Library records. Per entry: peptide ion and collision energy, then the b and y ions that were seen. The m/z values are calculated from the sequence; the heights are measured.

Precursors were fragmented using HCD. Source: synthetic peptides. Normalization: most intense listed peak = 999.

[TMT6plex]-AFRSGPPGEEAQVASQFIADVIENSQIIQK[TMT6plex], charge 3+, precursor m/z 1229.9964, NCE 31
- 301.207 | 50 b1
- 376.276 | 310 y1
- 504.334 | 440 y2
- 564.804 | 60 b9++
- 617.418 | 559 y3
- 629.325 | 80 b10++
- 728.873 | 230 b12++
- 730.502 | 270 y4
- 748.430 | 70 b5
- 778.407 | 250 b13++
- 813.925 | 240 b14++
- 857.442 | 210 b15++
- 858.561 | 170 y5
- 921.471 | 470 b16++
- 945.593 | 290 y6
- 995.005 | 739 b17++
- 1051.547 | 619 b18++
- 1059.636 | 390 y7
- 1087.066 | 360 b19++
- 1144.579 | 999 b20++
- 1188.679 | 649 y8
- 1194.113 | 609 b21++
- 1250.655 | 270 b22++
- 1301.763 | 559 y9
- 1315.177 | 250 b23++
- 1372.198 | 90 b24++
- 1415.714 | 90 b25++
- 1479.743 | 70 b26++
- 1515.858 | 100 y11
- 1586.895 | 210 y12

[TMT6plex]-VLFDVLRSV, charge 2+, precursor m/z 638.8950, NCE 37
- 118.086 | 30 y1
- 205.118 | 120 y2
- 329.239 | 440 b1
- 361.219 | 80 y3
- 442.323 | 230 b2
- 474.303 | 150 y4
- 536.839 | 280 b7++
- 573.372 | 799 y5
- 580.355 | 70 b8++
- 688.399 | 60 y6
- 704.418 | 999 b4
- 803.486 | 390 b5
- 835.467 | 210 y7
- 916.570 | 130 b6
- 948.551 | 410 y8

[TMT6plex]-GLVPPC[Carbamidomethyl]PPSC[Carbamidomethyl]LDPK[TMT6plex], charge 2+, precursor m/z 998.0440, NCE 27
- 287.192 | 20 b1
- 376.276 | 40 y1
- 400.276 | 160 b2
- 473.328 | 999 y2
- 499.344 | 839 b3
- 571.807 | 30 y8++
- 588.355 | 20 y3
- 596.397 | 30 b4
- 651.823 | 10 y9++
- 748.876 | 639 y11++
- 798.410 | 30 y12++
- 853.480 | 110 b6
- 1045.555 | 10 y7
- 1142.608 | 80 y8
- 1399.691 | 30 y10
- 1496.744 | 170 y11
- 1522.760 | 130 b12

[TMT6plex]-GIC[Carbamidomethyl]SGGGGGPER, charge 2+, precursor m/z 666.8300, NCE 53
- 175.119 | 879 y1
- 287.192 | 999 b1
- 400.276 | 360 b2
- 401.214 | 90 y3
- 458.236 | 60 y4
- 515.257 | 30 y5
- 560.306 | 220 b3
- 572.279 | 20 y6
- 629.300 | 60 y7
- 647.338 | 90 b4
- 686.322 | 80 y8
- 704.360 | 80 b5
- 761.381 | 90 b6
- 773.354 | 70 y9
- 818.403 | 90 b7
- 875.424 | 120 b8
- 932.446 | 40 b9